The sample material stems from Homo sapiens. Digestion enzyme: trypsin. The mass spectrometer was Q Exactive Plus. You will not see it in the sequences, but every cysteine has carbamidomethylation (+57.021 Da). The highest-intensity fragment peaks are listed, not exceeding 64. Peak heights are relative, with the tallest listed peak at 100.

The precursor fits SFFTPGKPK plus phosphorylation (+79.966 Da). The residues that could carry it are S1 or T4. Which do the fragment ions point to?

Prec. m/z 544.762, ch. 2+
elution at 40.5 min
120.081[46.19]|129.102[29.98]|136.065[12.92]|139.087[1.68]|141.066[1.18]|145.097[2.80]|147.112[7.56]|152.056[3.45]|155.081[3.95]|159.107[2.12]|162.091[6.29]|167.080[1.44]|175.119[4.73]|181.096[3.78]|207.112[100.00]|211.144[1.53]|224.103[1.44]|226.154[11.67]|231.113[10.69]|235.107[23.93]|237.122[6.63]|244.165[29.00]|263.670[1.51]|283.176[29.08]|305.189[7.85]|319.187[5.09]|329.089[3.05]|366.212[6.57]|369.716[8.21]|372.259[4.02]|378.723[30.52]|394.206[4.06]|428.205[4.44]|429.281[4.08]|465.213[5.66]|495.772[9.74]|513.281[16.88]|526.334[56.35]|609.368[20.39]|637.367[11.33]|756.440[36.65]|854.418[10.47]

Site assignment: T4 (SFFT[Phospho]PGKPK). Compatible with b2 at 235.107 and y7 at 854.418: T4. Not compatible: S1.

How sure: 99%
Peak identities: 147.112 y1, 244.165 y2, 372.259 y3, 429.281 y4, 526.334 y5, 263.670 y5++, 854.418 y7, 235.107 b2, 129.102 y1-H2O, 226.154 y2-H2O, 609.368 y6-H3PO4, 305.189 y6-H3PO4++, 756.440 y7-H3PO4, 378.723 y7-H3PO4++, 465.213 b4-H3PO4, 207.112 a2, 495.772 p-H3PO4++, 155.081 int PG, 283.176 int PGK, 329.089 int FT[Phospho], 120.081 immonium F